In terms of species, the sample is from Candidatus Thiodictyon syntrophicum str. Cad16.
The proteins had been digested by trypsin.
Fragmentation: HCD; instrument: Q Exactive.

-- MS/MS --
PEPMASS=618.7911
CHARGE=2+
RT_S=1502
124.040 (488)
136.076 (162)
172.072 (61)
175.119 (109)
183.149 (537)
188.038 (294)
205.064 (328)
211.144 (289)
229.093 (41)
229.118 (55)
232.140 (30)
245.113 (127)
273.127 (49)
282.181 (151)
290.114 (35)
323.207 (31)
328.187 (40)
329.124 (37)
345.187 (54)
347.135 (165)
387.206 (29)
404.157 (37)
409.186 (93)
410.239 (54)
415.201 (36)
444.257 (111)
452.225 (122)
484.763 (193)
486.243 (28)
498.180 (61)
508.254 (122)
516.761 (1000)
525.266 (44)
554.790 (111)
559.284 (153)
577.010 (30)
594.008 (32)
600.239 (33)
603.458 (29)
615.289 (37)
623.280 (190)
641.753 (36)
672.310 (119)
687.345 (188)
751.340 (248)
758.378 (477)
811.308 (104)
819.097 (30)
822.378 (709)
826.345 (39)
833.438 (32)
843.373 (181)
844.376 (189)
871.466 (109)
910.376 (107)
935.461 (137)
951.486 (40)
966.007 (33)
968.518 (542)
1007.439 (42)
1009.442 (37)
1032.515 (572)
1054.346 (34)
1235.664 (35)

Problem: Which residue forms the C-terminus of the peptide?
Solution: The residue is arginine (R).

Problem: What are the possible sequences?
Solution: GM(+15.99)PLAQDVSM(+15.99)R (0.99)

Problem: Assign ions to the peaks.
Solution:
* 175.119 = y1
* 409.186 = y3
* 508.254 = y4
* 623.280 = y5
* 751.340 = y6
* 822.378 = y7
* 935.461 = y8
* 1032.515 = y9
* 516.761 = y9++
* 205.064 = b2
* 415.201 = b4
* 486.243 = b5
* 345.187 = y3-CH4SO
* 444.257 = y4-CH4SO
* 559.284 = y5-CH4SO
* 687.345 = y6-CH4SO
* 758.378 = y7-CH4SO
* 871.466 = y8-CH4SO
* 968.518 = y9-CH4SO
* 484.763 = y9-CH4SO++
* 387.206 = a4
* 282.181 = PLA internal
* 410.239 = PLAQ internal
* 525.266 = PLAQD internal
Looks chimeric with: GNGYGNGYGYGR, 2+, precursor 617.77. Ions: b2 172.072, b3 229.093, y2 232.140, y4 452.225, y5 615.289, y6 672.310, y8 843.373